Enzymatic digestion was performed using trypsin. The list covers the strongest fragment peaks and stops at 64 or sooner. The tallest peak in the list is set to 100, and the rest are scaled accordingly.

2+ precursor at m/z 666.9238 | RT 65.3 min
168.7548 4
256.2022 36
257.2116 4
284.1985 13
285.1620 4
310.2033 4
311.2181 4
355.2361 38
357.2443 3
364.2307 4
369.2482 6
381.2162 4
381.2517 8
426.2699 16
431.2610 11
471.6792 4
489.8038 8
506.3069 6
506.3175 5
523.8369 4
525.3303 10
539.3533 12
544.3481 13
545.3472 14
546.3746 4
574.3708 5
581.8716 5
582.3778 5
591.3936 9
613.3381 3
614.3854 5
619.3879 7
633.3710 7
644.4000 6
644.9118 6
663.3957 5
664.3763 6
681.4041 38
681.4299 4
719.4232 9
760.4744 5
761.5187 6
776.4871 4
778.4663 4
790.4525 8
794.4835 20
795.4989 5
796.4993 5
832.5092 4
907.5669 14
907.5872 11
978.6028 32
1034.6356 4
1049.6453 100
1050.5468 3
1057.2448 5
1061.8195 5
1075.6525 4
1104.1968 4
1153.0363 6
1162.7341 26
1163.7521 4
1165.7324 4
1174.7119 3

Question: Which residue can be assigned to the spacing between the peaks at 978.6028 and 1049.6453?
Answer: Peak-to-peak difference 71.0425; matches alanine (A), residue mass 71.0371.

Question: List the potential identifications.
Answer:
1. (+57.02)-ILAAILHLGNLK - 0.85

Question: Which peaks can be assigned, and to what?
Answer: y10 (1049.6453) | b3 (355.2361) | y6 (681.4041) | a2 (256.2022) | y9 (978.6028) | y11 (1162.7341) | y7 (794.4835) | b4 (426.2699) | y8 (907.5669) | b2 (284.1985) | y5 (544.3481) | b5 (539.3533) | y4 (431.2610) | y10(2+) (525.3303) | y9(2+) (489.8038) | int LAAI (369.2482) | y6-NH3 (664.3763) | y11(2+)+i (582.3778) | y11(2+) (581.8716)